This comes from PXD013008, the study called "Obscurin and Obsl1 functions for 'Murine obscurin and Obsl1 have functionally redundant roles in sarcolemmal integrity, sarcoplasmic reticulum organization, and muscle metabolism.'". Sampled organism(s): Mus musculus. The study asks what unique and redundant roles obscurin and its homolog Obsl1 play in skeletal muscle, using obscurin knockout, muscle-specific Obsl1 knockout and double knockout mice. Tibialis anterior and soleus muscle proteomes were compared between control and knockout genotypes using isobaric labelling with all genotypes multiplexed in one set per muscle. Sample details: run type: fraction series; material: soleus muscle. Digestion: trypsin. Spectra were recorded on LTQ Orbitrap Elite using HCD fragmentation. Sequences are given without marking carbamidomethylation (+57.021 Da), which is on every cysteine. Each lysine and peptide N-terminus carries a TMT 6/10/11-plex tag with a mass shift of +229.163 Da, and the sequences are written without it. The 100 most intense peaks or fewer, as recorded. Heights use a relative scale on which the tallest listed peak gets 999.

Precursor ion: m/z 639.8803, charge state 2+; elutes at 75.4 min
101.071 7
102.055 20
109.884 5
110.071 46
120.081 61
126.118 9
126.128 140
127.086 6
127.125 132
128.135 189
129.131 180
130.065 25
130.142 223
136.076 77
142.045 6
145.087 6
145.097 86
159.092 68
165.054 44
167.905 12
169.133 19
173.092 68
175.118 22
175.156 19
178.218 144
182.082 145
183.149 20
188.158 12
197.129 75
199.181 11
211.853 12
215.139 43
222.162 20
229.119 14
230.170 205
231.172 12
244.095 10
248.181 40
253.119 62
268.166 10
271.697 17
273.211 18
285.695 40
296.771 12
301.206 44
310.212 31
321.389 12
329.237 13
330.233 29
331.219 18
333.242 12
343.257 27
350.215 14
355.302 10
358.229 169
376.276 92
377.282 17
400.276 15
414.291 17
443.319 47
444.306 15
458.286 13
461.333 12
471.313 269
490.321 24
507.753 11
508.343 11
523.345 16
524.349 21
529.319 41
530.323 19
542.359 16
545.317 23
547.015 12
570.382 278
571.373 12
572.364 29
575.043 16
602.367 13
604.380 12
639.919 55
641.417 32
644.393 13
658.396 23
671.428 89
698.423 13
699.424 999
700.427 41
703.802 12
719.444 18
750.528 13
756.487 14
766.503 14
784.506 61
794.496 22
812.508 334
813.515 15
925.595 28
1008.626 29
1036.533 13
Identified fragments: {"182.082": "y_1 +Y", "253.119": "y_2 +A", "358.229": "b_1 +Q", "471.313": "b_2 +I", "570.382": "b_3 +V", "699.424": "b_4 +E", "812.508": "b_5 +I", "925.595": "b_6 +L", "794.496": "b_5-H2O", "1008.626": "b_7-H2O", "330.233": "a_1", "443.319": "a_2", "671.428": "a_4", "145.097": "int TA-CO", "173.092": "int TA", "197.129": "int LT-H2O", "215.139": "int LT", "229.119": "int VE", "101.071": "immonium Q", "102.055": "immonium E", "136.076": "immonium Y", "230.170": "intact tag", "126.118": "tag reporter", "126.128": "tag reporter", "127.125": "tag reporter", "128.135": "tag reporter", "129.131": "tag reporter", "130.142": "tag reporter", "231.172": "intact tag isotope", "700.427": "b_4 isotope", "813.515": "b_5 isotope"}
Candidate: QIVEILTAY - 99%
Modified residues: only the fixed ones; Elemental formula: C57[13C]4H100N11[15N]O17; Monoisotopic mass: 1277.7434 Da; Matched intensity: 71%; Bonds covered: 8 of 8; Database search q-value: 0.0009; Measured neutral mass: 1277.746 Da